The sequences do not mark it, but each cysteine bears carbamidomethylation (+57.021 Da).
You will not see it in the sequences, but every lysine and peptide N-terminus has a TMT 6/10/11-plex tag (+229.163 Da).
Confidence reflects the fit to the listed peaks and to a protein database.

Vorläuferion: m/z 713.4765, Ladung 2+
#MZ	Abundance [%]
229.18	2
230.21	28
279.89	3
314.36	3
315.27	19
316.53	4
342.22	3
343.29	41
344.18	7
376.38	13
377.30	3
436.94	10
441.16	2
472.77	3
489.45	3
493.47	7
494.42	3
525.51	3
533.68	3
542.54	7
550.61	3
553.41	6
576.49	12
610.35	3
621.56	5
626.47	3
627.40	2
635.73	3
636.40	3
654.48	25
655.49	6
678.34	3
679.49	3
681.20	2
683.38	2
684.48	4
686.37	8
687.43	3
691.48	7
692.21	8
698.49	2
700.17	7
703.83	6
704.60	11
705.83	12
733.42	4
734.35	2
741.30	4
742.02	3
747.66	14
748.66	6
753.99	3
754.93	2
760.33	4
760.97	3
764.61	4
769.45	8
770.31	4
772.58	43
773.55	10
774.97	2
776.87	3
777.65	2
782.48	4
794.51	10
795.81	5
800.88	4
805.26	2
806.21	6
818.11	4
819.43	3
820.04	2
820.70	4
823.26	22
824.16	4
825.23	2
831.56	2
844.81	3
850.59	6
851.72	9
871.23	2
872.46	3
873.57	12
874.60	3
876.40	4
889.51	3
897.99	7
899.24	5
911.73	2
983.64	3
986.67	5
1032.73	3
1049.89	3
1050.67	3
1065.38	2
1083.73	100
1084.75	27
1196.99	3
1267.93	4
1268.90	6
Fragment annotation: 315.27 -> a1+, 343.29 -> b1+, 376.38 -> y1+, 377.30 -> y1+ isotope, 489.45 -> y2+, 525.51 -> a3+, 553.41 -> b3+, 576.49 -> y3+, 636.40 -> b4-H2O+, 654.48 -> b4+, 655.49 -> b4+ isotope, 704.60 -> parent-H2O++, 733.42 -> b5-H2O+, 734.35 -> b5-H2O+ isotope, 772.58 -> y5+, 773.55 -> y5+ isotope, 850.59 -> b6+, 873.57 -> y6+, 874.60 -> y6+ isotope, 986.67 -> y7+, 1032.73 -> b8-H2O+, 1083.73 -> y8+, 1084.75 -> y8+ isotope
Leading candidate: LPLTPVSLK
ID confidence: secure, 99%
Other candidates: n/a
Modifications: only the fixed ones | Elemental formula: C62[13C]8H122N12[15N]2O16 | Calculated monoisotopic mass: 1424.9372 Da | Mass error: +0.9 ppm | Share of listed intensity explained: 49% | Cleavages seen: 7 of 8 | From protein: Oncostatin-M-specific receptor subunit beta (OSMR, Q99650) | Location: 30-38 | Species: Homo sapiens | Precursor neutral mass: 1424.938 Da | Order not fixed by the main ion series: P5-V6

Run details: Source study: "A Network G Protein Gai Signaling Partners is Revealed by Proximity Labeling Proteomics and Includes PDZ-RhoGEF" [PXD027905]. The biological source of the sample is Homo sapiens. Proteolytic enzyme: trypsin. Instrument: Orbitrap Fusion (fragmentation by CID). Fragment m/z values are accurate only to about 0.5.